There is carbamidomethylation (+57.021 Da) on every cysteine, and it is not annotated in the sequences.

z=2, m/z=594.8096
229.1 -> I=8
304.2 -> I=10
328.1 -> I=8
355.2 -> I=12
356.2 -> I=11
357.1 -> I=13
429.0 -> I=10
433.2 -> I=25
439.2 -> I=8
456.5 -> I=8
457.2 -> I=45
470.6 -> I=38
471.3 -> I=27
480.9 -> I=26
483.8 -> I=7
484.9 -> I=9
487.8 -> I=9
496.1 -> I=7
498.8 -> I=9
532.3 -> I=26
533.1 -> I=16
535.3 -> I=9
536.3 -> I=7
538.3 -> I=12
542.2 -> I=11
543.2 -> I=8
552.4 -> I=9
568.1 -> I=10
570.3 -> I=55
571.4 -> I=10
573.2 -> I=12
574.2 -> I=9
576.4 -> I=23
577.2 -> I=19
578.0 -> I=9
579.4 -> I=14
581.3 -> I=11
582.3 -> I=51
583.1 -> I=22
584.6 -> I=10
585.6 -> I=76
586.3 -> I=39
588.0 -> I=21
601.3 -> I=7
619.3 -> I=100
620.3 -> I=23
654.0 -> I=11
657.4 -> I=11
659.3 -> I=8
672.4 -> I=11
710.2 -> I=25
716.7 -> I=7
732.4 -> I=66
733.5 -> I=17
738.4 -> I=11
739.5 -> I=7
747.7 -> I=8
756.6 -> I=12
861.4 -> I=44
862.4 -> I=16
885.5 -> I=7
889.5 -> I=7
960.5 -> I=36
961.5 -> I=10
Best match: LDVELSVEER
Probability: 0.99
Lower-ranked matches: none
Molecular formula: C50H85N13O20
Theoretical neutral mass: 1187.6034 Da
Precursor mass error: +1.1 ppm
Explained intensity: 54%
Bonds covered: 8 of 9
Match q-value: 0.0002
Fragment annotation:
* 304.2 = y2+
* 433.2 = y3+
* 532.3 = y4+
* 619.3 = y5+
* 732.4 = y6+
* 861.4 = y7+
* 960.5 = y8+
* 480.9 = y8++
* 538.3 = y9++
* 229.1 = b2+
* 328.1 = b3+
* 457.2 = b4+
* 570.3 = b5+
* 657.4 = b6+
* 885.5 = b8+
* 601.3 = y5-H2O+
* 439.2 = b4-H2O+
* 738.4 = b7-H2O+
* 585.6 = parent-H2O++
* 571.4 = b5+ 13C
* 620.3 = y5+ 13C
* 733.5 = y6+ 13C
* 862.4 = y7+ 13C
* 961.5 = y8+ 13C

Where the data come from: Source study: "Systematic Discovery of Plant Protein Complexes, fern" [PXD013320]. Taxonomy: Ceratopteris richardii. Enzyme: trypsin. Spectra from Orbitrap Fusion. Expect fragment mass errors of up to 0.5 m/z.